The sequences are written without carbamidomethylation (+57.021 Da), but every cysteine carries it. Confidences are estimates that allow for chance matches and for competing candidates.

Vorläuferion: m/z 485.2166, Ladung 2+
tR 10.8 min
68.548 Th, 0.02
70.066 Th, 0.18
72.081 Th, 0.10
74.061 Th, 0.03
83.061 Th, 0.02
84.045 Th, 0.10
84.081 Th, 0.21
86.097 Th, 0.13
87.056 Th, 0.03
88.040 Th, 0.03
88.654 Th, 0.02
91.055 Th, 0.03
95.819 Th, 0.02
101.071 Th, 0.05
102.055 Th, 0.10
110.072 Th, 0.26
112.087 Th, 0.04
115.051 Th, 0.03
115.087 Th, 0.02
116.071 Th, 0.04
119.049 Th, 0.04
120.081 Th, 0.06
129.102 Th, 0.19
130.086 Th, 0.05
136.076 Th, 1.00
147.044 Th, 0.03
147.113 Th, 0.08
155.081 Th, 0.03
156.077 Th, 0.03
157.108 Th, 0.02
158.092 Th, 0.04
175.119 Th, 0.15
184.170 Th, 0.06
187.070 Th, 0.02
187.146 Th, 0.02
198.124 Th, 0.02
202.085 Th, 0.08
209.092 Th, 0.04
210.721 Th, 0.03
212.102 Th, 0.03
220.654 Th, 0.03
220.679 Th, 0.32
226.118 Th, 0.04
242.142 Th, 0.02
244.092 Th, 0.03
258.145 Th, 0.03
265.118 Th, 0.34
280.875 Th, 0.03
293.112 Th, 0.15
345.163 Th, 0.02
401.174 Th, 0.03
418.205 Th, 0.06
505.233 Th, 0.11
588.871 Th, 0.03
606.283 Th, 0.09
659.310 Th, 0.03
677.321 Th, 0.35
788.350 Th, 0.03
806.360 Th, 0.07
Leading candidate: YEATSGGER [0.99]
Modified residues: none | Matched intensity: 54% | Backbone bonds with an ion: 6 of 8 | Protein match: 26S proteasome regulatory subunit 4 homolog (PF3D7_1008400, Q8IJW0) | Taxon: Plasmodium falciparum
Fragment matches:
175.119  y1
418.205  y4
505.233  y5
606.283  y6
677.321  y7
806.360  y8
293.112  b2
157.108  y1-18
158.092  y1-17
401.174  y4-17
659.310  y7-18
788.350  y8-18
265.118  a2
87.056  internal-GG-28
115.051  internal-GG
187.070  internal-GE
244.092  internal-GGE
74.061  imm(T)
84.045  imm(E-18)
102.055  imm(E)
112.087  imm(R-17)
136.076  imm(Y)

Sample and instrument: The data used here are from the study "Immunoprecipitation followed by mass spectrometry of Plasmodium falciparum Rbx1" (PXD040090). Sampled organism(s): Plasmodium falciparum 3D7. Sample details: genotype: episomal PfRbx1-myc expression; treatment: Myc-Trap immunoprecipitation; extract: anti-Myc immunoprecipitate eluate. Proteolytic enzyme: trypsin. Note that the data were acquired on Q Exactive HF with HCD fragmentation.